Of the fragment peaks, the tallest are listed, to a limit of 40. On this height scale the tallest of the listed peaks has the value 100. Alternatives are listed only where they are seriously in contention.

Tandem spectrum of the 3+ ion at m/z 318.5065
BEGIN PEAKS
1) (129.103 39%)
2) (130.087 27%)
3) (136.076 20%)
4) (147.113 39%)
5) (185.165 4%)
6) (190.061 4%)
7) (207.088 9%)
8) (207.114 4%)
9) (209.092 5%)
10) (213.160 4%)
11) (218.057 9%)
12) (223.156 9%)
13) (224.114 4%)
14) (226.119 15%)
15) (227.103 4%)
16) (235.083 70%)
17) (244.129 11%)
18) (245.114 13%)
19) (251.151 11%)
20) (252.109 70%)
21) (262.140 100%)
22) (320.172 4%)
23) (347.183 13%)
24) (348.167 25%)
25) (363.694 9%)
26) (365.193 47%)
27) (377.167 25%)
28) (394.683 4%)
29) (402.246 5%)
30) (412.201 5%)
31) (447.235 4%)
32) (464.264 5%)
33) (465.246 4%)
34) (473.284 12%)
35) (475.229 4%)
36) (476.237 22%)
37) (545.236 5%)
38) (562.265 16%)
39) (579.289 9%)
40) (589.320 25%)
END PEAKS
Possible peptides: {"LNHLVDDK": "confident"}
PTMs: none | Formula: C41H68N12O14 | Precursor mass error: -0.1 ppm | Intensity explained: 72% | Source protein: DNA-directed RNA polymerase subunit beta (rpoB, A0A2K8U4H5) | Position in protein: 1283-1290 | Species: Candidatus Thiodictyon | Order not fixed by the main ion series: L1-N2
Annotation:
  129.10 y(1)-H2O
  130.09 y(1)-NH3
  147.11 y(1)
  185.17 LV-CO internal
  213.16 LV internal
  223.16 HL-CO internal
  224.11 NH-CO internal
  244.13 y(2)-H2O
  245.11 y(2)-NH3
  251.15 HL internal
  252.11 NH internal
  262.14 y(2)
  347.18 b(3)-H2O
  348.17 b(3)-NH3
  363.69 y(6)(2+)
  365.19 b(3)
  377.17 y(3)
  412.20 y(7)-NH3(2+)
  464.26 NHLV internal
  465.25 HLVD internal
  476.24 y(4)
  589.32 y(5)

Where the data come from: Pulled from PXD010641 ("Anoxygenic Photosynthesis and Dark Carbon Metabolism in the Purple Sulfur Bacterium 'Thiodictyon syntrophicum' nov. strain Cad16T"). Derived from Candidatus Thiodictyon syntrophicum str. Cad16. Experimental condition: strain: Cad16T; genome: GCA_002813775.1; material: cells from in situ dialysis bag culture; medium: autotrophic Pfennig's medium II; setting: Lake Cadagno chemocline, in situ. The protein sample was treated with trypsin for digestion. The mass spectrometer used was Q Exactive, with HCD as the fragmentation method.